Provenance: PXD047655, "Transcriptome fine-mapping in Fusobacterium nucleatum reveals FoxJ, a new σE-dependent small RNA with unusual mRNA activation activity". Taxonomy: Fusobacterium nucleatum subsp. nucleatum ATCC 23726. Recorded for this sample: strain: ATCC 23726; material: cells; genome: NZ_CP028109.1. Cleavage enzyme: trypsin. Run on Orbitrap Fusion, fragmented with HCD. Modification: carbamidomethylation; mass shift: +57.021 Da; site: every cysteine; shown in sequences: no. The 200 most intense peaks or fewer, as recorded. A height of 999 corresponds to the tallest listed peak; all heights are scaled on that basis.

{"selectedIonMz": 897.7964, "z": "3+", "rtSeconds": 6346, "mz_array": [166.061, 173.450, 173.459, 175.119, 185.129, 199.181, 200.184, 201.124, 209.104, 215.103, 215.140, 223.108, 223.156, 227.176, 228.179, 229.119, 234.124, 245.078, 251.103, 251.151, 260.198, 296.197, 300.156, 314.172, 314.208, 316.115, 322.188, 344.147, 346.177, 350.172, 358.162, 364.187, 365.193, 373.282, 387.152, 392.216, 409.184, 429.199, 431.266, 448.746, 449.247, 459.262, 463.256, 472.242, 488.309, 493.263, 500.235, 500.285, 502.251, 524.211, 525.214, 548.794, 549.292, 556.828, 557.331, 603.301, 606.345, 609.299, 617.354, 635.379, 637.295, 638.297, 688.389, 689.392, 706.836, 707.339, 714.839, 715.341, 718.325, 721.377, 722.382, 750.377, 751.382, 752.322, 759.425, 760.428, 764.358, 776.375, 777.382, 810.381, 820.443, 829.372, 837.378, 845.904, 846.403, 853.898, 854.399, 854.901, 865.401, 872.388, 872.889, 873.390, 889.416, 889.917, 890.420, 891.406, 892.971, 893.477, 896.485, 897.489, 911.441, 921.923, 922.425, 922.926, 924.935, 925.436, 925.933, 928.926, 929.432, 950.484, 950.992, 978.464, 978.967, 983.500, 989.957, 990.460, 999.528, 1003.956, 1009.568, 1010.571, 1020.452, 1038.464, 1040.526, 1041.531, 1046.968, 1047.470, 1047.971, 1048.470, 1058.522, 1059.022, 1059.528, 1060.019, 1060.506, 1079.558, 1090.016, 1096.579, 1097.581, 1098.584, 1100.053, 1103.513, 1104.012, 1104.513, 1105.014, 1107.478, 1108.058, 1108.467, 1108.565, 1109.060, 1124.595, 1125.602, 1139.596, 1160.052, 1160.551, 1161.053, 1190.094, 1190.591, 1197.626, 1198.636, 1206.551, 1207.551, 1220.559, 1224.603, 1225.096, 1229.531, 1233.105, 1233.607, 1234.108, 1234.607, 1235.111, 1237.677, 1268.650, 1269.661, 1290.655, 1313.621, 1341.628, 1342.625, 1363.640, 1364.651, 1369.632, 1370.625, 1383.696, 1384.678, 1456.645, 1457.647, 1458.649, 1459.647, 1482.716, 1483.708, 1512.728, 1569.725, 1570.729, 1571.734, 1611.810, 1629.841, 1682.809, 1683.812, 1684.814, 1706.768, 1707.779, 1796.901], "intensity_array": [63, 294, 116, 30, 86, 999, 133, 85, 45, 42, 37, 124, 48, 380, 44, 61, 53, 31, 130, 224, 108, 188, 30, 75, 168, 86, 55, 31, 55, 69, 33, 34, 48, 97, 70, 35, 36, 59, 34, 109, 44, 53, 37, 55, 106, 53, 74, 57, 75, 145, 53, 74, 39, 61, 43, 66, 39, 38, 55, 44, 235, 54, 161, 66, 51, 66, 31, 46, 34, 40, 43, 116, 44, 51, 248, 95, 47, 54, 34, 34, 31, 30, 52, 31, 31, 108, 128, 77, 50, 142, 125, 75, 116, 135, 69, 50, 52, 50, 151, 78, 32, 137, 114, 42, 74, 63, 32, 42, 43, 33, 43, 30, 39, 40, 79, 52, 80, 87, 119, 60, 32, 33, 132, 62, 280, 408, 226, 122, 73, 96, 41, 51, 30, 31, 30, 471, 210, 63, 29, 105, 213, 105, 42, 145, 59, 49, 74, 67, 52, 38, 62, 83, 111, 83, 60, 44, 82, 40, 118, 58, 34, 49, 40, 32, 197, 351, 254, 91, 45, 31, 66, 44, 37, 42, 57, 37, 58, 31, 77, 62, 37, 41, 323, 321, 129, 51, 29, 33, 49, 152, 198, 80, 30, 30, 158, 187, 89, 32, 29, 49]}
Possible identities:
1. IISYVSEDRPMYIDIHAAEDLIK (confidence 99%)
Modified residues: none | Chemical formula: C121H191N29O38S | Monoisotopic mass: 2690.3626 Da | Share of listed intensity explained: 35% | Cleavages seen: 16 of 22 | Taxon: Fusobacterium nucleatum | Order taken from the database: S6-E7, R9-Y12, I22-K23
Annotation: 199.18 (a2), 200.18 (a2 isotope), 227.18 (b2), 228.18 (b2 isotope), 260.20 (y2), 296.20 (b3-H2O), 314.21 (b3), 316.12 (AED internal), 322.19 (IHA internal), 346.18 (ISY-H2O internal), 350.17 (SYV internal), 358.16 (EDL internal), 364.19 (ISY internal), 373.28 (y3), 387.15 (AAED internal), 409.18 (HAAE internal), 429.20 (AEDL internal), 448.75 (y8++), 449.25 (y8++ isotope), 459.26 (b4-H2O), 463.26 (ISYV internal), 488.31 (y4), 617.35 (y5), 688.39 (y6), 689.39 (y6 isotope), 759.43 (y7), 760.43 (y7 isotope), 892.97 (y15++), 893.48 (y15++ isotope), 950.48 (y16++), 950.99 (y16++ isotope), 1009.57 (y9), 1010.57 (y9 isotope), 1058.52 (y18++), 1059.02 (y18++ isotope), 1059.53 (y18++ 2nd isotope), 1108.06 (y19++), 1108.57 (y19++ isotope), 1109.06 (y19++ 2nd isotope), 1124.60 (y10), 1125.60 (y10 isotope), 1160.05 (b20++), 1160.55 (b20++ isotope), 1161.05 (b20++ 2nd isotope), 1224.60 (y21-NH3++), 1225.10 (y21-NH3++ isotope), 1233.11 (y21++), 1233.61 (y21++ isotope), 1234.11 (y21++ 2nd isotope), 1234.61 (y21++ 3rd isotope), 1237.68 (y11), 1611.81 (y14-NH3), 1682.81 (b14), 1683.81 (b14 isotope), 1684.81 (b14 2nd isotope)